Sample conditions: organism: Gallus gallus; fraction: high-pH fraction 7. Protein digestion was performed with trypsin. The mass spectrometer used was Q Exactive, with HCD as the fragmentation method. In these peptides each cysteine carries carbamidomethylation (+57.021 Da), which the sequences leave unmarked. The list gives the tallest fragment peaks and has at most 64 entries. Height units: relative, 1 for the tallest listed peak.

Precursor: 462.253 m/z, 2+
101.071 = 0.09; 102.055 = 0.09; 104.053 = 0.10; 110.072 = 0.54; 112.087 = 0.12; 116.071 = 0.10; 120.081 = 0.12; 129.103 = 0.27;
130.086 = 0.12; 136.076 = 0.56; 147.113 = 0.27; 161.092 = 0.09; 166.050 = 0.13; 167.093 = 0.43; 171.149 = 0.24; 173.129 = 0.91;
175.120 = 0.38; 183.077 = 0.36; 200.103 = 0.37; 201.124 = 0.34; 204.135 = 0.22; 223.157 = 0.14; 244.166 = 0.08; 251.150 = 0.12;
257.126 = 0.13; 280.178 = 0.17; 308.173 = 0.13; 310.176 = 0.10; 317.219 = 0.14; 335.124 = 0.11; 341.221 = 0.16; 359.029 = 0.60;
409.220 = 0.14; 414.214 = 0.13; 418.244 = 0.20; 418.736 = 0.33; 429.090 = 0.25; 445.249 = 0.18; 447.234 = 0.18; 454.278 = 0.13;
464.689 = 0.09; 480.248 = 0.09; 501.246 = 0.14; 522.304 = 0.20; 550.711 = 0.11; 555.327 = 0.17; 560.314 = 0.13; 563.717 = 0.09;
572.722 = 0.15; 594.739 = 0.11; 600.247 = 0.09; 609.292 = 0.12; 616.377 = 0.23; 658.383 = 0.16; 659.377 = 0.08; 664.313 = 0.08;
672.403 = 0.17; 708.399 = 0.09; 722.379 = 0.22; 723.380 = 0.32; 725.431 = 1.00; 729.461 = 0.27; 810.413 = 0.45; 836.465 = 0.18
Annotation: 147.113 -> y1 +K, 310.176 -> y2 +Y, 447.234 -> y3 +H, 560.314 -> y4 +L, 723.380 -> y5 +Y, 810.413 -> y6 +S, 201.124 -> b2 +LS, 129.103 -> y1-H2O, 130.086 -> y1-NH3, 173.129 -> a2, 414.214 -> int. YLH, 501.246 -> int. SYLH, 110.072 -> Imm-H, 136.076 -> Imm-Y
Likeliest peptide: LSYLHYK
Confidence: 50%
Not ruled out: ISYLHYK, probability 50%